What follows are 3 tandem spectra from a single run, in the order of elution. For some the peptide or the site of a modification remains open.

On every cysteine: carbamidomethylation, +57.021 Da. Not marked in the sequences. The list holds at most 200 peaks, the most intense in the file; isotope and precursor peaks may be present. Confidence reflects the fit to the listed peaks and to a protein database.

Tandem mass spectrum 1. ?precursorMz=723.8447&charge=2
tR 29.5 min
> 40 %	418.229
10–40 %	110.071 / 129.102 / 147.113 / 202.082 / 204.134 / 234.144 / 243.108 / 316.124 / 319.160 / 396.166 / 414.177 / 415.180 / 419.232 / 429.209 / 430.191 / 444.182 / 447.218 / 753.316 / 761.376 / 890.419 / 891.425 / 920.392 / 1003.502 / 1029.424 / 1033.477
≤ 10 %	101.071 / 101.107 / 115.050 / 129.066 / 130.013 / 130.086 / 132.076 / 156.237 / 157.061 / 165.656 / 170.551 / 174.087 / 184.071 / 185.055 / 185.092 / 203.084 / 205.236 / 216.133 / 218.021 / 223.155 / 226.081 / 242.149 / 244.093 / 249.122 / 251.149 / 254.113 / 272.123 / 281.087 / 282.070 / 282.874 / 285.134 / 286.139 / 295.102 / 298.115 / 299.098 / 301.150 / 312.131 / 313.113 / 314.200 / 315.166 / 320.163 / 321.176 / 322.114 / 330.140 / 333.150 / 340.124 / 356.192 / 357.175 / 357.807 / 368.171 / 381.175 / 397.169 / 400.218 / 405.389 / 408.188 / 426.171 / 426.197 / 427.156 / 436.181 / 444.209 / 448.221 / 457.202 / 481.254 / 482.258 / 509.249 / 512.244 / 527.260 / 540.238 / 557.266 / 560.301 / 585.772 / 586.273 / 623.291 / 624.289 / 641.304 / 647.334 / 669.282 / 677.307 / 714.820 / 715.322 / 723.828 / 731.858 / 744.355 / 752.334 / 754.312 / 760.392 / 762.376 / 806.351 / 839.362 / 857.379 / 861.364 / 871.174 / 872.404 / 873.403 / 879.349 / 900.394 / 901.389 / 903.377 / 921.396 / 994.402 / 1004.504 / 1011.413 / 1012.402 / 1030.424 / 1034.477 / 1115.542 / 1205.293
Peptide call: NSNQLENSIQN[Deamidated]GK
P(correct): 0.99
Also possible: n/a
Chemical formula: C57H95N19O25 | Calculated monoisotopic mass: 1445.6747 Da
Annotation: imm(Q) (101.071), imm(K) (101.107), y1-H2O (129.102), y1-NH3 (130.086), y1 (147.113), a2 (174.087), b2-H2O (184.071), b2-NH3 (185.055), b2 (202.082), b2 isotope (203.084), y2 (204.134), b3-H2O (298.115), b3-NH3 (299.098), y3-H2O (301.150), int(SNQ-H2O) (312.131), y6-H2O++ (315.166), b3 (316.124), y3 (319.160), y3 isotope (320.163), int(SNQ) (330.140), int(NQL) (356.192), int(LEN) (357.175), b4-H2O (426.171), b4-NH3 (427.156), y4-H2O (429.209), y4-NH3 (430.191), b4 (444.182), int(LENS) (444.209), y4 (447.218), y4 isotope (448.221), b5-NH3 (540.238), b5 (557.266), y5 (560.301), y6 (647.334), b6-NH3 (669.282), y7-NH3 (744.355), y7 (761.376), y7 isotope (762.376), y8-H2O (872.404), y8-H2O isotope (873.403), y8 (890.419), y8 isotope (891.425), y9 (1003.502), y9 isotope (1004.504)

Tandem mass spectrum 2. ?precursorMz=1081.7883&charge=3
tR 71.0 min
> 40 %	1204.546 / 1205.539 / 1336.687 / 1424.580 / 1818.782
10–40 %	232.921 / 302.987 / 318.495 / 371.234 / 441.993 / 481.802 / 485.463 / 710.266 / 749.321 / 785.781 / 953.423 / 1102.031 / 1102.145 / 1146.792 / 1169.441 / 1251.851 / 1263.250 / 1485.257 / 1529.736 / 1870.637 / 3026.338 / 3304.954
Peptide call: ETRTTCPPFNPLDCEPGTETTEANGCCK isolated at M+1
P(correct): 0.60
Also possible: n/a
Annotation: b6 (749.321), y10 (1169.441), b10 (1204.546), b10 isotope (1205.539), y13 (1424.580), b13 (1529.736), b15 (1818.782)

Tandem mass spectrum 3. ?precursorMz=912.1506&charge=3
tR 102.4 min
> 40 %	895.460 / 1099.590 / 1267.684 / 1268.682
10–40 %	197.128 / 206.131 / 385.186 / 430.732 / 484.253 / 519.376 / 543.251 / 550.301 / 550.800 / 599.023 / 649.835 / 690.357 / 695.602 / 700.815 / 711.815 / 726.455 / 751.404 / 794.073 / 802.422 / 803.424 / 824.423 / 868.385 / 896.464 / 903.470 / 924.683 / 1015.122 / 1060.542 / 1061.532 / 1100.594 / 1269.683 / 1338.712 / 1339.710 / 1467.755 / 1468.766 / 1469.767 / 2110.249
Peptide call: PSRSDPALAPAFSVAPAPVTPSAQIMR
P(correct): 0.90
Also possible: n/a
Chemical formula: C121H196N34O36S | Calculated monoisotopic mass: 2733.4272 Da
Annotation: int(PV) (197.128), b5 (543.251), y10++ (550.301), y10++ isotope (550.800), y7 (802.422), y7 isotope (803.424), b8 (824.423), b9 (895.460), b9 isotope (896.464), y8 (903.470), y10 (1099.590), y10 isotope (1100.594), y12 (1267.684), y12 isotope (1268.682), y12 2nd isotope (1269.683), y13 (1338.712), y13 isotope (1339.710), b15 (1467.755), b15 isotope (1468.766), b15 2nd isotope (1469.767)

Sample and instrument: Sample organism: Sparus aurata. Conditions of this sample: material: skin mucus; treatment: hypoxia. Proteins were digested with trypsin. Analysis was carried out on Q Exactive.